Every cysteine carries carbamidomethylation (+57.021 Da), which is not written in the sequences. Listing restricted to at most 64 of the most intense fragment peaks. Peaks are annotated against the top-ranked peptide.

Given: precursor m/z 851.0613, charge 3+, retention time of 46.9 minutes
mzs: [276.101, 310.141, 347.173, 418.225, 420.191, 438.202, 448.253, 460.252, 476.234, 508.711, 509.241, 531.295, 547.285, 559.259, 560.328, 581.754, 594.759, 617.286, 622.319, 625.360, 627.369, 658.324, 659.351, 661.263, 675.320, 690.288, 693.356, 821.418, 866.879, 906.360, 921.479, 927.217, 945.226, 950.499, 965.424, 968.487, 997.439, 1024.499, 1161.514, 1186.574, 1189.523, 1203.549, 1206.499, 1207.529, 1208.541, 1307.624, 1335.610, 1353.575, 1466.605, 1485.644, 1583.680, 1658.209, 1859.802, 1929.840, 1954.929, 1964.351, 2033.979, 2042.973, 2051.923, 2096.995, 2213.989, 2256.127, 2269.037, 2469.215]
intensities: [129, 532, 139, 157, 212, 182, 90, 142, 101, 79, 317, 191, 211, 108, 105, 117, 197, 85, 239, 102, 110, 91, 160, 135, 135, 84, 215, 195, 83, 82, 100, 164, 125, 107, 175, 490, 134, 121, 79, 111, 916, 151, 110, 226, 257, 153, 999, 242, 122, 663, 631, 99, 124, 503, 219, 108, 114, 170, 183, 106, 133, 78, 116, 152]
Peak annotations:
310.141,y2 +YQ
438.202,y3 +Q
509.241,y4 +A
622.319,y5 +L
693.356,y6 +A
821.418,y7 +Q
968.487,y8 +F
661.263,b6
906.360,b9 +GST
1206.499,b12 +QAT
1353.575,b13 +F
1583.680,b15 +MV
1929.840,b18 +FQA
420.191,y3-18
1466.605,b14-18
347.173,int(FQA)
460.252,int(FQAL)
Best match: YYGGGYGSTQATFMVFQALAQYQ (high)
Modified residues: none
Molecular formula: C118H163N27O35S
Calculated mass: 2550.1526 Da
Error: +3.7 ppm
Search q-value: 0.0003
Precursor neutral mass: 2550.162 Da
Peptide ends: one end was not made by the enzyme
Order not fixed by the main ion series: Y1-Y6, G7-T9, Q10-T12, M14-V15, Y22-Q23

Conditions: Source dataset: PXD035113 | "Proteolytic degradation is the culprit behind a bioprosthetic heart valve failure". The specimen is from Homo sapiens. Digest: trypsin. The mass spectrometer used for acquisition was maXis.